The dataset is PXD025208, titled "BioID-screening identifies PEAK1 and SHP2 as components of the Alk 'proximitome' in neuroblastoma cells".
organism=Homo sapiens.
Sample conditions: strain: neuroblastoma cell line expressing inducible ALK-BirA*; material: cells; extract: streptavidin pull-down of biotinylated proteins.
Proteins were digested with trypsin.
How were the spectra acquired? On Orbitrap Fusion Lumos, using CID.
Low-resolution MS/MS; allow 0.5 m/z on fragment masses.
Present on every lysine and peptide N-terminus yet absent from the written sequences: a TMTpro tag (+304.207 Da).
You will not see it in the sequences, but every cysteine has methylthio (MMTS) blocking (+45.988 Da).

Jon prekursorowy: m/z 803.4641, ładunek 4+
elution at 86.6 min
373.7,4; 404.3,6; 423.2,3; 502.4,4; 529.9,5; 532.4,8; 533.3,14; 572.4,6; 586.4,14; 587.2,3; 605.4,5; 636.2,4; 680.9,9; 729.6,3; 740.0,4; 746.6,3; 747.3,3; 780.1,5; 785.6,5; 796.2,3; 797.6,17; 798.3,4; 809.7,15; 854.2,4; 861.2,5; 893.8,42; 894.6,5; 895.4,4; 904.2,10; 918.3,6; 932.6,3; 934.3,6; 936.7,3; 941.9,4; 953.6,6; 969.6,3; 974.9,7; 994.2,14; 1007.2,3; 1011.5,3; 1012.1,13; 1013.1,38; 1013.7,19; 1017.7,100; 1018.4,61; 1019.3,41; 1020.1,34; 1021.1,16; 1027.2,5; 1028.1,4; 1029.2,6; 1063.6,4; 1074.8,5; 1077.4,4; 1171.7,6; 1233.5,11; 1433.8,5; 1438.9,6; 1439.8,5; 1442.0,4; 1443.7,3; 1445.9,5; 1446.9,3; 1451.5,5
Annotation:
502.4: y4
1063.6: y6 +KE
809.7: y11^2
680.9: y15^3
1233.5: y20^2
893.8: y22^3 +GR
404.3: b1 +V
533.3: b2 +E
746.6: b4 +GR
373.7: b4^2
529.9: b8^2
1171.7: b9 +L
586.4: b9^2
740.0: b12^2 +PPL
797.6: b13^2 +D
854.2: b14^2 +L
918.3: b15^2 +Q
1074.8: b18^2 +ALE
904.2: b20^3 +KE
1013.1: b23^3 +LVD
1012.1: y15-NH3^2 or y15-H2O^2
Interpretation: VEGRPGASLPPLDLQALEKELVDR [0.99]
Modified residues: only the fixed ones | Calculated mass: 3209.8269 Da | Precursor mass error: +0.1 ppm | Cleavages seen: 12 of 23